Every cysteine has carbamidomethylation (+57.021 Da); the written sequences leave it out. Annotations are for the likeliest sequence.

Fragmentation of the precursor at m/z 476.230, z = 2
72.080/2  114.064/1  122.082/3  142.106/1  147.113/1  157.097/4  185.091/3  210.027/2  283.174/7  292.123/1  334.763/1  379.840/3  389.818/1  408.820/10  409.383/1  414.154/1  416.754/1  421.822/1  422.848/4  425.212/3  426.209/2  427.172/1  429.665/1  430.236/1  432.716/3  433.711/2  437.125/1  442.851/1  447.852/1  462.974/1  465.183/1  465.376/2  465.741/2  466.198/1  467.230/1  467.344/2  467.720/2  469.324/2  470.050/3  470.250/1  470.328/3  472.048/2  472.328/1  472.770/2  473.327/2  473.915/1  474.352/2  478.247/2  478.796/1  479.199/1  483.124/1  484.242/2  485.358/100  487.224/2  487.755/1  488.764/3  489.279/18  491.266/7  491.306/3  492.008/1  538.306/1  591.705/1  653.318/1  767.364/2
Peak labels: 425.21 is y3; 538.31 is y4; 653.32 is y5; 767.36 is y6; 432.72 is y7^2; 185.09 is b2; 414.15 is b4; 157.10 is a2; 467.23 is precursor-H2O^2; 467.72 is precursor-NH3^2
Proposed sequence: SPNDIYSR
Confidence: highly likely, 90%
Modified residues: none
Molecular formula: C40H62N12O15
Theoretical neutral mass: 950.4458 Da
Bonds covered: 5 of 7
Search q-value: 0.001
Protein match: Sperm equatorial segment protein 1 (SPESP1, A0A9L0RL64)
Position in protein: 62-69
Taxon: Equus caballus
Stretches of unproven order: Y6-R8

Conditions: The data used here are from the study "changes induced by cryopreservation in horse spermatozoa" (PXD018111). The analysed material came from Equus caballus. Cleavage enzyme: trypsin. Fragmentation was carried out by CID.